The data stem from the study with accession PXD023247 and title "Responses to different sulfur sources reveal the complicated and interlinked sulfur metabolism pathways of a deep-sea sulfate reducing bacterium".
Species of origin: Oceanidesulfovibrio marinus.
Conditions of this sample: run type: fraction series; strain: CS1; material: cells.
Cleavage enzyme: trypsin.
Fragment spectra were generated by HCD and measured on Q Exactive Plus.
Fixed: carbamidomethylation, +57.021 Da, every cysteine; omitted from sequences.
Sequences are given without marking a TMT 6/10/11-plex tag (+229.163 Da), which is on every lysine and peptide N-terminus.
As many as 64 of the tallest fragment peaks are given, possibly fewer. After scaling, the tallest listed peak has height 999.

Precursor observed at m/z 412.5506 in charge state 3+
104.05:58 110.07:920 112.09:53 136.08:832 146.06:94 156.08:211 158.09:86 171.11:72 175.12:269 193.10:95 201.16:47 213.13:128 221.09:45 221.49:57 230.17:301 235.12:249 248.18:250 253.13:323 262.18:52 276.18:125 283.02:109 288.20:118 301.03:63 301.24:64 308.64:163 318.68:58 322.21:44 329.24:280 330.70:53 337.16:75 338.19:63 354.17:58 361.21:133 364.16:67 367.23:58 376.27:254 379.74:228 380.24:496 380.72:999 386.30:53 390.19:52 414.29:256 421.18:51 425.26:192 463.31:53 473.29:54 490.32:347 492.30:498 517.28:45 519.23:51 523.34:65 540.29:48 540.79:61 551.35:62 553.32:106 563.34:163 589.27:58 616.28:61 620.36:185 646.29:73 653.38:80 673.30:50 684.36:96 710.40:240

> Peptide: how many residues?
The peptide has 9 residues.

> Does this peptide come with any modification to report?
No, none to report.

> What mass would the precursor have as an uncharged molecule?
1234.630 Da, from (m/z − 1.00728) × 3.

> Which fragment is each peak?
y1 +H = 156.08, y2 +P = 253.13, y3 +H = 390.19, y4 +E = 519.23, y5 +P = 616.28, y5^2 = 308.64, y6 +G = 673.30, y6^2 = 337.16, b1 +V = 329.24, b2 +Y = 492.30, b3 +A = 563.34, b4 +G = 620.36, b8^2 = 540.79, y2-18 = 235.12, a1 = 301.24, int(PEH) = 364.16, int(GPEH) = 421.18, imm. H = 110.07, imm. Y = 136.08, intact tag = 230.17

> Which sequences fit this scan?
VYAGPEHPH
Posterior probability: 99%
Runners-up: nothing close